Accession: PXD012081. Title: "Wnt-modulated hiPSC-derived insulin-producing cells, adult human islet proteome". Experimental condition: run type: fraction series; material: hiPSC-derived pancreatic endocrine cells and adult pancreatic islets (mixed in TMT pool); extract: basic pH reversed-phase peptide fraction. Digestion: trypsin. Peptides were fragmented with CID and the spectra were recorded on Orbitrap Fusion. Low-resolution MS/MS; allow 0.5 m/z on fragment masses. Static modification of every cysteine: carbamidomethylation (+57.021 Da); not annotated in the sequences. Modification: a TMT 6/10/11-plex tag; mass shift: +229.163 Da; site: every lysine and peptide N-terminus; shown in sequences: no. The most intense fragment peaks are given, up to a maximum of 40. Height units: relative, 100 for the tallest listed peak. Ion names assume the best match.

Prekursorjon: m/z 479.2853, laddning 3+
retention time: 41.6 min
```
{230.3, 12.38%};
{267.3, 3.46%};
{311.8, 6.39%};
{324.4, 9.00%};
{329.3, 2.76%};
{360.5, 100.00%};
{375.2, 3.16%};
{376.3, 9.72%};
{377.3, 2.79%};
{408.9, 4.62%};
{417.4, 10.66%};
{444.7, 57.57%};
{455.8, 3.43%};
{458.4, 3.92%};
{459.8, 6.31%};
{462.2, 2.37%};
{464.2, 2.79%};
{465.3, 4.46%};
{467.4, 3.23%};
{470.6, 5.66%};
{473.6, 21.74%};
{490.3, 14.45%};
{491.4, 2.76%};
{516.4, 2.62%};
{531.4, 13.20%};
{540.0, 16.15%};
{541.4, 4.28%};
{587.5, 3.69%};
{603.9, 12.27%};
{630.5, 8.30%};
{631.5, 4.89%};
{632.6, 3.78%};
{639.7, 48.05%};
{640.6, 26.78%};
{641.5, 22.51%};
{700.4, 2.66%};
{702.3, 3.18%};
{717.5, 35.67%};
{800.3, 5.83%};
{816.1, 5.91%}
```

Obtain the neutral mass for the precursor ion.
The calculation (m/z − 1.00728) × 3 returns 1434.834 Da.

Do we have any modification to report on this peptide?
Nope.

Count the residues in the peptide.
8 residues long.

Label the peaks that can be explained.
{"y1 +K": 376.3, "y2 +N": 490.3, "y4 +NL": 717.5, "b2^2 +FR": 267.3, "b4^2 +AD": 360.5, "b5^2 +N": 417.4, "b2-NH3": 516.4, "b3-NH3": 587.5, "y2+i": 491.4}

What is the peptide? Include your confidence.
FRADNLNK
Estimated confidence: almost certain, 99%
Other possibilities: n/a

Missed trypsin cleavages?
1; cleavage was missed after R2.